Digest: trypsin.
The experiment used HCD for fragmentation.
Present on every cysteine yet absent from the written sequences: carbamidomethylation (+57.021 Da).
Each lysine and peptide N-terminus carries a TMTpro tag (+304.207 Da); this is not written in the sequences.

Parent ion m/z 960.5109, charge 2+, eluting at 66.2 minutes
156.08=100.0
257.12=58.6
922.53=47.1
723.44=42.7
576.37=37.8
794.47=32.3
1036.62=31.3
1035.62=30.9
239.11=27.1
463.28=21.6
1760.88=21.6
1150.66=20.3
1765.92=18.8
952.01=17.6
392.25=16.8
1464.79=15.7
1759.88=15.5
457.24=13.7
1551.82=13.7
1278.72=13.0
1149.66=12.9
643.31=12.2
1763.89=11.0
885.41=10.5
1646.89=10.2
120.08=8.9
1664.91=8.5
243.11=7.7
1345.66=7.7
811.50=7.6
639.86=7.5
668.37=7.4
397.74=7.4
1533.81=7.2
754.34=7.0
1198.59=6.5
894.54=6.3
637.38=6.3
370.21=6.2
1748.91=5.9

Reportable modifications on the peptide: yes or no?
None to report.

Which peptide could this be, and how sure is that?
- SALFAQINQGESITH (confident, 99%)

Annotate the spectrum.
120.08 is imm(F), 156.08 is y1, 239.11 is y2-H2O, 243.11 is int(NQ), 257.12 is y2, 370.21 is y3, 392.25 is b1, 457.24 is y4, 463.28 is b2, 576.37 is b3, 643.31 is y6, 723.44 is b4, 754.34 is y7-NH3, 794.47 is b5, 885.41 is y8, 894.54 is a6, 922.53 is b6, 952.01 is precursor-NH3 2+, 1035.62 is b7, 1036.62 is b7 M+1, 1149.66 is b8

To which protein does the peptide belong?
Adenylyl cyclase-associated protein 1 (Cap1, P40124), residues 254 to 268.

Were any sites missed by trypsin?
No.

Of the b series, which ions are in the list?
b1, b2, b3, b4, b5, b6, b7 and b8.

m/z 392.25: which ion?
m/z 392.25 corresponds to b1, i.e. the first residue (S), charge 1+.